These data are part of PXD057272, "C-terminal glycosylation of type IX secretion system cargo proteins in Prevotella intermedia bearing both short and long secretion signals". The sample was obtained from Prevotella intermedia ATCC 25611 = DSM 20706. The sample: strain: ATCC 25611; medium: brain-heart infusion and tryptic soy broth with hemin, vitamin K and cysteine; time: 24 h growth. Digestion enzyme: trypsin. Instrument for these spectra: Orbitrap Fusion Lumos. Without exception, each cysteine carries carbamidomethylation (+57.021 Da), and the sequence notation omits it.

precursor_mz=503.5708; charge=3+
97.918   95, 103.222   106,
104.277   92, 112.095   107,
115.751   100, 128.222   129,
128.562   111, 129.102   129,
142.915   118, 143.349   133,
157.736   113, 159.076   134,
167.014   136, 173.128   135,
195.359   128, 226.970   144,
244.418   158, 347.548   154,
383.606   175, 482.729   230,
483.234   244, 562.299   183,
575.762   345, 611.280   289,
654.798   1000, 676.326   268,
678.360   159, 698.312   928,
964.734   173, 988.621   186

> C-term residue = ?
R, that is, arginine.

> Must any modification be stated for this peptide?
No modifications to list.

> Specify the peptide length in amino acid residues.
Number of residues: 13.

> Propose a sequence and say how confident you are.
ISSAADCKDEKER
Estimated probability: 99%

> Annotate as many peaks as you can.
159.076 = internal-SA, 173.128 = a_2, 482.729 = y_7++, 483.234 = y_7++ isotope, 575.762 = y_9++, 611.280 = y_10++, 654.798 = y_11++, 676.326 = y_5, 698.312 = y_12++

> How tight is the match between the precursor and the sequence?
The theoretical value, m/z 503.5718, yields a relative error of -2.1 ppm.

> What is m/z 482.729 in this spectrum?
That's y_7++ at m/z 482.729, in other words the last 7 residues (CKDEKER), charge 2+.

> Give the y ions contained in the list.
y5, y7, y9, y10, y11 and y12.